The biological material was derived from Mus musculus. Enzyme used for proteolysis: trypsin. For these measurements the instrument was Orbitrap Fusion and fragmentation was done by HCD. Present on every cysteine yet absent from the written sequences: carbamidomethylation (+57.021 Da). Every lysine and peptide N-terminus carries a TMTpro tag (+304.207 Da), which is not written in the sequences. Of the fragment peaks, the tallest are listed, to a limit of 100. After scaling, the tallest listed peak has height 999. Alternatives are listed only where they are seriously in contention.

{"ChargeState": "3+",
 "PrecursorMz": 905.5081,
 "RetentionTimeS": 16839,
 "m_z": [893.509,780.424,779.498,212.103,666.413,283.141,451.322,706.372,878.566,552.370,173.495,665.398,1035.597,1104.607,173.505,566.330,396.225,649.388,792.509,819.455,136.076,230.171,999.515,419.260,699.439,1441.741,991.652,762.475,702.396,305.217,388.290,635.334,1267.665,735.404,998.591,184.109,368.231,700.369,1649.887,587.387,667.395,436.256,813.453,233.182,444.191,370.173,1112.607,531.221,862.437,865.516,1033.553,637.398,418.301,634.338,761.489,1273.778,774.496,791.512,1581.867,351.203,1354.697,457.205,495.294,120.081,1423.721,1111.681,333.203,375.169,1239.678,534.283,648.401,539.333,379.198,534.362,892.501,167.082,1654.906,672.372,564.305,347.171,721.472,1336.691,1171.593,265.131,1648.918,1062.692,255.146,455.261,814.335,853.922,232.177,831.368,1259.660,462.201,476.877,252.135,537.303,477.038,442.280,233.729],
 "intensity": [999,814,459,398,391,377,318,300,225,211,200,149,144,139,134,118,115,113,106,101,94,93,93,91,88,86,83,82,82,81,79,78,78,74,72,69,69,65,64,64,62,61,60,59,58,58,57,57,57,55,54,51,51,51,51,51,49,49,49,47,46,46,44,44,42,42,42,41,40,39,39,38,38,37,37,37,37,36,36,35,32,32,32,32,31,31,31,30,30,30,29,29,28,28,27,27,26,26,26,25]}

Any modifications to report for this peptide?
No, there is none to report.

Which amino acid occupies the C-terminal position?
Lysine (K).

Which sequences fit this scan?
NFVDLPNYSSPNALVLNTK
Assignment confidence: confident
Not ruled out: -

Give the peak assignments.
120.081	immonium F
136.076	immonium Y
184.109	int. PN-CO
212.103	int. PN
283.141	int. PNA
305.217	cleaved tag
370.173	int. SPNA
375.169	int. PNY
396.225	int. PNAL
419.260	b1
451.322	y1
462.201	int. PNYS
495.294	int. PNALV
534.362	y2-H2O
552.370	y2
566.330	b2
637.398	y9²⁺
648.401	y3-H2O
649.388	y3-NH3
665.398	b3
666.413	y3
761.489	y4-H2O
762.475	y4-NH3
779.498	y4
780.424	b4
865.516	a5
878.566	y5
893.509	b5
991.652	y6
1062.692	y7
1104.607	b7
1239.678	a8
1267.665	b8
1273.778	y9
1336.691	b9-H2O
1354.697	b9
1423.721	b10-H2O
1441.741	b10
Another precursor seems to contribute: MTYIGEIFTK/2 at m/z 906.02, with b2 537.303, y3 699.439, b3 700.369, b4 813.453, y6 998.591, b6 999.515, y7 1111.681, b7 1112.607